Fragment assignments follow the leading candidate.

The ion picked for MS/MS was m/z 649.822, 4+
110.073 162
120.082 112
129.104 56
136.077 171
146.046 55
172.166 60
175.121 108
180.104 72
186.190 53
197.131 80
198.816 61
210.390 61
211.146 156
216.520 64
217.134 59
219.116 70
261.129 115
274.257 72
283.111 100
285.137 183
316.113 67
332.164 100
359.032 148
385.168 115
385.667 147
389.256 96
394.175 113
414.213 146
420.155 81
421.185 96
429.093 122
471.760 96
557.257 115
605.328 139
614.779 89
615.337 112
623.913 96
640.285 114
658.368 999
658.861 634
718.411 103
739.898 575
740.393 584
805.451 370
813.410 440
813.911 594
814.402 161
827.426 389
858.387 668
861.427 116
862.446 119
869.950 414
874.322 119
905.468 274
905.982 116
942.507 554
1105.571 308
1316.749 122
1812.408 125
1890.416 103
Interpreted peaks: 175.121 -> y1 +R, 389.256 -> y3 +LT, 605.328 -> y5 +TD, 718.411 -> y6 +L, 805.451 -> y7 +S, 942.507 -> y8 +H, 471.760 -> y8^2, 1105.571 -> y9 +Y, 658.368 -> y11^2 +PL, 739.898 -> y12^2 +Y, 813.410 -> y13^2 +M[Oxidation], 869.950 -> y14^2 +L, 905.468 -> y15^2 +A, 285.137 -> b2 +FH, 557.257 -> b5 +SAN, 394.175 -> b7^2 +TE, 858.387 -> b8 +A, 861.427 -> y14-NH3^2, 640.285 -> b6-H2O, 385.168 -> b7-H2O^2, 385.667 -> b7-NH3^2, 421.185 -> b8-NH3^2, 211.146 -> internal PL, 261.129 -> internal LM[Oxidation], 110.073 -> immonium H, 120.082 -> immonium F, 136.077 -> immonium Y, 740.393 -> y12^2+i, 813.911 -> y13^2+i
ID: FHSANTEALM[Oxidation]YPLYHSLTDLTR (99%)
Modified residues: oxidation on M10
Chemical formula: C116H174N30O36S
Theoretical neutral mass: 2595.2428 Da
Share of listed intensity explained: 68%
Bonds covered: 14 of 21
Source protein: Stromelysin-1 (MMP3, P08254)
Residues: 227-248
Order not shown by the fragments: F1-H2, S3-N5, T6-E7, P12-L13, T18-D19, L20-T21

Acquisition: organism=Homo sapiens. The fragmentation method was HCD.